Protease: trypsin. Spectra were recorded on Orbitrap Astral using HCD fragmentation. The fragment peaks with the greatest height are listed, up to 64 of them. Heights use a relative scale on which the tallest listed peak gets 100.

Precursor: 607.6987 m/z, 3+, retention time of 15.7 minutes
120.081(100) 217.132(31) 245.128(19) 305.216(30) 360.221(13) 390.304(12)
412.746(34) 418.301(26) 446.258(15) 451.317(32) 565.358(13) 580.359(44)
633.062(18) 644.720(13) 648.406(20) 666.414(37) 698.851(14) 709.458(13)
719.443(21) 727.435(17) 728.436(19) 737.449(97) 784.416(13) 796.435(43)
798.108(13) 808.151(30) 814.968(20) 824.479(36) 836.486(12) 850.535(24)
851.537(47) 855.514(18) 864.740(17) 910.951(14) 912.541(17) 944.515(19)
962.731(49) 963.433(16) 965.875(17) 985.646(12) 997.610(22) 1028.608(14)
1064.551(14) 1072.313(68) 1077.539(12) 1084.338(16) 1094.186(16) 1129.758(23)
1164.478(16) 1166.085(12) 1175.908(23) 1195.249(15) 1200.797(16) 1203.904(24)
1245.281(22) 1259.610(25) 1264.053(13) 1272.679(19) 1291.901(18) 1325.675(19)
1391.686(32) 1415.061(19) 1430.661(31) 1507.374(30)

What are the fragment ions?
- y1 +K(+304.21), 451.317
- y2 +E, 580.359
- y3 +F, 727.435
- y4 +P, 824.479
- y4++, 412.746
- b1 +(+304.21)-L, 418.301
- b2 +F, 565.358
- b3 +T, 666.414
- b4 +A, 737.449
- b5 +L, 850.535
- b6 +F, 997.610
- b3-H2O, 648.406
- b4-H2O, 719.443
- a1, 390.304
- a4, 709.458
- imm F, 120.081
- whole tag, 305.216

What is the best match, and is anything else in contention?
- (+304.21)-LFTALFPFEK(+304.21) | 0.99